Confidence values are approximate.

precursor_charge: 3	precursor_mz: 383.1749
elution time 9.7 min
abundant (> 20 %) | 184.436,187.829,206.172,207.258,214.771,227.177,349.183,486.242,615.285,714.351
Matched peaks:
m/z 349.183: y3+ +SSR
m/z 486.242: y4+ +H
m/z 615.285: y5+ +E
m/z 714.351: y6+ +V
Best match: M(ox)GSAAVEHSSR
Chance of being right: 90%
PTMs: oxidation on M1
Calculated monoisotopic mass: 1146.5088 Da
Share of listed intensity explained: 55%
Cleavages seen: 4 of 10
Residues whose order the peaks leave open: M1-A5, S9-R11

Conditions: Sample species: Marchantia polymorpha. For digestion, trypsin was used. Setup: Orbitrap Exploris 480, HCD.